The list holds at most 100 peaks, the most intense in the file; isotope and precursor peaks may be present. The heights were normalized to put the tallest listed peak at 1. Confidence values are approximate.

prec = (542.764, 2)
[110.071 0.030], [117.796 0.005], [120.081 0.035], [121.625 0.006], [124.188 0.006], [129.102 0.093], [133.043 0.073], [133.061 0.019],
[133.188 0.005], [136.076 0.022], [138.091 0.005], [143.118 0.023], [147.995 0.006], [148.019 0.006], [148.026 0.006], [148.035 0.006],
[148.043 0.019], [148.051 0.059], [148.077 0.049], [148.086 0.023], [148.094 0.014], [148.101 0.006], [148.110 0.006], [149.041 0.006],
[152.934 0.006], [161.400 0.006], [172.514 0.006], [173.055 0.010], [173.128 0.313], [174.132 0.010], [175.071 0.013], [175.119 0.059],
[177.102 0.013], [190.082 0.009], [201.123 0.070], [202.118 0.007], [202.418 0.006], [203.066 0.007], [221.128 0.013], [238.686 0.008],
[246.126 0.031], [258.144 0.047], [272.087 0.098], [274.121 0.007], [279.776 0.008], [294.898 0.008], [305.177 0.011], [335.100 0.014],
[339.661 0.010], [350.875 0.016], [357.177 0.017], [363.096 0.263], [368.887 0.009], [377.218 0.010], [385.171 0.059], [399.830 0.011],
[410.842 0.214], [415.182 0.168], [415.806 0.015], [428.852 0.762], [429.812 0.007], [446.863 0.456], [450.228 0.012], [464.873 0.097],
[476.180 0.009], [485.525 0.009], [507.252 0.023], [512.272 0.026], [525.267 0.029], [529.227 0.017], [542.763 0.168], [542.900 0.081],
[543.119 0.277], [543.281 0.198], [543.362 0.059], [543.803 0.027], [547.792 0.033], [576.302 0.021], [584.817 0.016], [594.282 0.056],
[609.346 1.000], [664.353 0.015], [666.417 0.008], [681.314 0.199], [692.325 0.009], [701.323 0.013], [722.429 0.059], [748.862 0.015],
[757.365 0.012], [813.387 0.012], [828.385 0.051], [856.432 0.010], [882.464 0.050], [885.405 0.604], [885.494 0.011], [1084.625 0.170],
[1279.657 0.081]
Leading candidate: SDC[Carbamidomethyl]IPLSHR
Certainty: fairly high
Modifications: carbamidomethylation on C3
Calculated monoisotopic mass: 1083.5131 Da
Matched intensity: 26%
Cleavages seen: 4 of 8
From protein: Unconventional myosin-Ig (MYO1G, B0I1T2)
Protein positions: 977-985
Taxon: Homo sapiens
Measured neutral mass: 1083.513 Da
Specificity: one end was not made by the enzyme
Order not shown by the fragments: S1-D2, P5-H8
Assigned peaks:
609.35: y5
363.10: b3
542.76: parent++
133.04: imm. C(cam)
175.12: y1
722.43: y6
882.46: y7
110.07: imm. H
335.10: a3
175.07: a2
305.18: y5++
476.18: b4
203.07: b2

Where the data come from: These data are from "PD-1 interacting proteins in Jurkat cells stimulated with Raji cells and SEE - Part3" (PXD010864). This sample is of Homo sapiens origin. Affinity purification-mass spectrometry of Twin-Strep-tagged PD-1 expressed in Jurkat T cells to define the PD-1 interactome after contact with Raji B cells, with or without PD-L1 and the superantigen SEE. Cells were lysed before or 2 and 5 min after contact, with untagged PD-1 Jurkat cells as specificity controls, in three biological replicates. The runs here are peak lists from data-dependent runs used for spectral library building. Sample details: strain: Jurkat T cells with Raji B cells; material: cell lysate; extract: Strep-Tactin affinity purification of PD-1 complexes. The proteins had been digested by trypsin. These spectra were measured on Orbitrap Fusion Lumos. Note that fragments of known charge are reported as if singly charged.